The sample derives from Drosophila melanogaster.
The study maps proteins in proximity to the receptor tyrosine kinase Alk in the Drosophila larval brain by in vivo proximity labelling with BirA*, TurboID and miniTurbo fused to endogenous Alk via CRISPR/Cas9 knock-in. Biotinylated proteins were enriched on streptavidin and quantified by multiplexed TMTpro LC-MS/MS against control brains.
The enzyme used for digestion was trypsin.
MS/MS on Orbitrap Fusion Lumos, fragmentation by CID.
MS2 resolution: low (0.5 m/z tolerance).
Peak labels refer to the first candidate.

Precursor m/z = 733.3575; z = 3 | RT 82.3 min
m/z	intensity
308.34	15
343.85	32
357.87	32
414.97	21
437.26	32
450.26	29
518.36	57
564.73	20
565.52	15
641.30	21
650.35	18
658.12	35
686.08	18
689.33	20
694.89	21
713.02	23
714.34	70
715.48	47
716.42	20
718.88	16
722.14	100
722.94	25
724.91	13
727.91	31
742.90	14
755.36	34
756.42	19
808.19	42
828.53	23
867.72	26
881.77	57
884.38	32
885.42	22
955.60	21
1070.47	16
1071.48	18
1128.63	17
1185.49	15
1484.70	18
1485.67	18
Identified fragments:
b3^2+	308.34
b4^2+	357.87
b5^2+	414.97
y3	437.26
b6^2+	450.26
b2	518.36
b8^2+	564.73
y5	641.30
y10^2+	650.35
b9^2+	658.12
y11^2+	686.08
b4	714.34
b10^2+	722.14
y12^2+	742.90
y6	755.36
y6 iso1	756.42
b12^2+	808.19
b5	828.53
b13^2+	881.77
y7	884.38
y7 iso1	885.42
y8	1070.47
b8	1128.63
y9	1185.49
y12	1484.70
y12 iso1	1485.67
Candidates, best first:
#1 (tmtpro)-VNPVNANDWENGFFDR: 0.99
Modified residues: a TMTpro tag on the N-terminus
Theoretical neutral mass: 2197.0513 Da
Mass error: -0.3 ppm
Explained intensity: 71%
Cleavages seen: 12 of 15
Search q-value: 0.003
Source protein: Acetyl-CoA carboxylase, isoform A (Acc, A1Z784)
Observed mass: 2197.051 Da